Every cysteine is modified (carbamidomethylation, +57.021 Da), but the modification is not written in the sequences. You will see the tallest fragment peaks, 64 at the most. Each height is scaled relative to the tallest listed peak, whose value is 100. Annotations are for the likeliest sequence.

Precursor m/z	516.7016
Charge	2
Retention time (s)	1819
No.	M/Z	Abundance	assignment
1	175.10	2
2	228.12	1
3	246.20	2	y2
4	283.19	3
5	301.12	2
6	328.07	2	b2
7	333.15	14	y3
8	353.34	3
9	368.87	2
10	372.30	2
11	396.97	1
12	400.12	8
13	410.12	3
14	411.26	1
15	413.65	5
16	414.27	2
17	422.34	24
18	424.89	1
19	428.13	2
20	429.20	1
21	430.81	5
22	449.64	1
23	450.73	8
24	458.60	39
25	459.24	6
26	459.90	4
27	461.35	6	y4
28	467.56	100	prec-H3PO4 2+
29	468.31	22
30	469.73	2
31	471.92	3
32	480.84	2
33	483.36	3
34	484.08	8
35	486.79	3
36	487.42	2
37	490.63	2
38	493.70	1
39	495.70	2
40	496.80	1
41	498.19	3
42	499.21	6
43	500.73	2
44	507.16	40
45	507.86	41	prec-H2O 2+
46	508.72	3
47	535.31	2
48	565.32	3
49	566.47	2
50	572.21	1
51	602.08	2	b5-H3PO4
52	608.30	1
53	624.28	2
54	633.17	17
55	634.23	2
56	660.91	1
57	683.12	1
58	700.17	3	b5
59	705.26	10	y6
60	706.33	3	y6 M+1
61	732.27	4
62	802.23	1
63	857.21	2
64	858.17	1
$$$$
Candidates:
* CS(+79.97)PFQSAR [secure]
Modifications: phosphorylation on S2; Elemental formula: C39H62N13O16PS; Theoretical neutral mass: 1031.3896 Da; Error: -0.9 ppm; Matched intensity: 40%; Bond coverage: 4 of 7; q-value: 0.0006; Source protein: Fidgetin-like protein 1 (Fignl1, Q8BPY9); Location: 190-197; Organism: Mus musculus

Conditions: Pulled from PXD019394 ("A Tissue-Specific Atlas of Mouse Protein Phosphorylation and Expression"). The sample was taken from Mus musculus. Sample conditions: run type: fraction series; material: testis; extract: phosphopeptides, SCX-IMAC enrichment; fraction: 5. The peptides come from proteins digested with trypsin. Fragment spectra were generated by CID and measured on LTQ Orbitrap. MS2 resolution: low (0.5 m/z tolerance).